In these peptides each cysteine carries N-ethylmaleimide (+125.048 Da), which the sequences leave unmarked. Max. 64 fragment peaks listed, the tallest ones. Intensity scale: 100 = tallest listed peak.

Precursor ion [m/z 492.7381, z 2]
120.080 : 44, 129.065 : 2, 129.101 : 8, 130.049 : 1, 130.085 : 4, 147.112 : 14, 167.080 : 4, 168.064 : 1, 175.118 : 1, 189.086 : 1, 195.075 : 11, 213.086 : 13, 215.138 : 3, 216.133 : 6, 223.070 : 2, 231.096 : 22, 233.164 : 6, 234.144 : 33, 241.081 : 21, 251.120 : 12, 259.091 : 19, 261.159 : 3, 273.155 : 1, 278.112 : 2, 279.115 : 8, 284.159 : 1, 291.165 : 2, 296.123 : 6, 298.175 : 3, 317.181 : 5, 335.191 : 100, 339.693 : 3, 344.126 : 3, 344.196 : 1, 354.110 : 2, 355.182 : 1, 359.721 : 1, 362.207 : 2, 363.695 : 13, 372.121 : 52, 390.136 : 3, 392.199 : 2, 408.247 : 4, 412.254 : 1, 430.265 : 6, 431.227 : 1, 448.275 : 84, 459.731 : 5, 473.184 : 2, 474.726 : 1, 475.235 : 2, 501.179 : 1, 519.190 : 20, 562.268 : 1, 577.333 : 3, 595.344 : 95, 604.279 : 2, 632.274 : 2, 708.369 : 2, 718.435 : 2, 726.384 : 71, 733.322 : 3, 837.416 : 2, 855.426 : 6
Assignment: EEMFITSK (secure)
Mods: none
Chemical formula: C43H69N9O15S
Calculated monoisotopic mass: 983.4634 Da
Share of listed intensity explained: 90%
Bond coverage: 7 of 7
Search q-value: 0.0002
Measured neutral mass: 983.462 Da
Order not fixed by the main ion series: none
Marked peaks:
335.19 y3
595.34 y5
448.28 y4
726.38 y6
372.12 b3-H2O
120.08 imm. F
234.14 y2
231.10 a2
241.08 b2-H2O
519.19 b4-H2O
259.09 b2
147.11 y1
363.70 y6²⁺
251.12 internal-MF-CO
129.10 y1-H2O
279.12 internal-MF
855.43 y7
430.27 y4-H2O
216.13 y2-H2O
233.16 internal-FI-CO
317.18 y3-H2O
130.09 y1-NH3
298.18 y5²⁺
577.33 y5-H2O
733.32 b6-H2O
261.16 internal-FI
215.14 internal-IT
390.14 b3
362.21 internal-FIT
837.42 y7-H2O
392.20 internal-MFI
708.37 y6-H2O
632.27 b5-H2O
355.18 y6-NH3²⁺
189.09 internal-TS
344.20 internal-FIT-H2O

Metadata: Organisms in this study: Yarrowia lipolytica and Rhodotorula toruloides. Recorded for this sample: strain: IFO0880; material: cells; method: label-free data-dependent acquisition, Orbitrap Fusion Lumos. Digest: trypsin. MS/MS fragmentation: HCD.